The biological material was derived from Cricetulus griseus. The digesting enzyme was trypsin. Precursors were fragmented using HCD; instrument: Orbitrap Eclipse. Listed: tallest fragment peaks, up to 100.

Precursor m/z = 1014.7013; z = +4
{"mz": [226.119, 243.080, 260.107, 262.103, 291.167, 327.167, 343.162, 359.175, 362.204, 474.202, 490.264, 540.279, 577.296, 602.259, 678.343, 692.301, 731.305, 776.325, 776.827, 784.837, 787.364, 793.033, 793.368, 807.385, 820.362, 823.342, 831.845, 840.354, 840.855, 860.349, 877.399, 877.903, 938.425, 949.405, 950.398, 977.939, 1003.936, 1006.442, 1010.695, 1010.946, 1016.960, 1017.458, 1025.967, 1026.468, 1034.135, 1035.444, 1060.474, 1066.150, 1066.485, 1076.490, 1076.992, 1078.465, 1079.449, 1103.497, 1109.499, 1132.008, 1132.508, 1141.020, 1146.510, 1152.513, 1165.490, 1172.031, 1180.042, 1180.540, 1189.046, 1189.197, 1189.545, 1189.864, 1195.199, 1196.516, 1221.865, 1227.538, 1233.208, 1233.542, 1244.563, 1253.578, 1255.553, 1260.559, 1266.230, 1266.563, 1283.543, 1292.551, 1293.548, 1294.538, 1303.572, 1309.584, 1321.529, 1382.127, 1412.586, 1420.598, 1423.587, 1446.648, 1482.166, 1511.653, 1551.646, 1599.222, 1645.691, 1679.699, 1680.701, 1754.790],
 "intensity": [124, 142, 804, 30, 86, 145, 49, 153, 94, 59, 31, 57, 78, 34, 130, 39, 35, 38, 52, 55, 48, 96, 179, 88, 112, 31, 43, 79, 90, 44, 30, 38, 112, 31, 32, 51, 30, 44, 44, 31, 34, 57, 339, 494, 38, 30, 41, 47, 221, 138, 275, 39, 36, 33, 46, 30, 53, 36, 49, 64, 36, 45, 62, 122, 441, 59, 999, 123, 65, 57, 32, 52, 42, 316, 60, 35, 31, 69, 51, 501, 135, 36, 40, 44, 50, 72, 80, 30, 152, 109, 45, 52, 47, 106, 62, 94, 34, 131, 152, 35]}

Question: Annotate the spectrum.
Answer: 291.167 y3 +GSK | 362.204 y4 +A | 490.264 y5 +Q | 577.296 y6 +S | 678.343 y7 +T | 807.385 y8 +E | 938.425 y9 +M | 1196.516 y11 +EE | 1283.543 y12 +S | 1412.586 y13 +E | 1511.653 y14 +V | 877.399 y16++ +NK | 1025.967 y19++ +PAE | 1076.490 y20++ +T | 1189.046 y22++ +PQ | 793.033 y22+++ | 1066.150 y29+++ | 1233.208 y33+++ | 1266.230 y34+++ +V | 260.107 b2 +MQ | 359.175 b3 +V | 474.202 b4 +D | 602.259 b5 +Q | 731.305 b6 +E | 860.349 b7 +E | 1165.490 b10 +PHA | 1294.538 b11 +E | 1423.587 b12 +E | 1551.646 b13 +Q | 776.325 b13++ | 1679.699 b14 +Q | 840.354 b14++ | 1016.960 y19-H2O++ | 1017.458 y19-NH3++ | 1132.008 y21-NH3++ | 1180.042 y22-H2O++ | 1180.540 y22-NH3++ | 1244.563 y23-NH3++ | 243.080 b2-NH3 | 831.845 b14-NH3++ | 1078.465 b19-H2O++ | 226.119 int(QP) | 327.167 int(PQT) | 343.162 int(QVD) | 540.279 int(PAENK) | 692.301 int(PHAEEQ) | 776.827 b13++ isotope | 793.368 y22+++ isotope | 840.855 b14++ isotope | 877.903 y16++ isotope | 1026.468 y19++ isotope | 1076.992 y20++ isotope | 1132.508 y21-NH3++ isotope | 1189.545 y22++ isotope | 1680.701 b14 isotope

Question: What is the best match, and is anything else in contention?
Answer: MQVDQEEPHAEEQQPQTPAENKVESEEMETSQAGSK
ID confidence: very strong